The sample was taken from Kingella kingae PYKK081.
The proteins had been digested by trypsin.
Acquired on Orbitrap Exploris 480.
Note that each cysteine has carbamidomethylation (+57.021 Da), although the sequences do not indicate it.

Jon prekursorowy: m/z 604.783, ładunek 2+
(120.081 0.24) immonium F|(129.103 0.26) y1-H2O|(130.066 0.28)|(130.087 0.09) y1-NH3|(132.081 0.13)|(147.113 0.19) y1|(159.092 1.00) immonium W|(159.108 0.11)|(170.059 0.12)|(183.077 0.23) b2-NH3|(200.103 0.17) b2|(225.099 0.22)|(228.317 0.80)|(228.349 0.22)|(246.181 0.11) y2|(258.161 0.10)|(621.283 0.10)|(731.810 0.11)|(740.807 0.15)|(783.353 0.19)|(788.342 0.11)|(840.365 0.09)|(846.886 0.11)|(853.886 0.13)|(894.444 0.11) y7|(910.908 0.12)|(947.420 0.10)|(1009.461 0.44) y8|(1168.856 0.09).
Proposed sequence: AQDAFEDWVK
Chance of being right: 90%
Mods: none; Molecular formula: C55H77N13O18; Monoisotopic mass: 1207.5510 Da; Explained intensity: 46%; Backbone bonds with an ion: 4 of 9; Protein: Autotransporter domain-containing protein (NCTC10529_00800, A0AAX2J2R6); Position in protein: 117-126; Measured neutral mass: 1207.551 Da; Order taken from the database: A1-Q2, A4-W8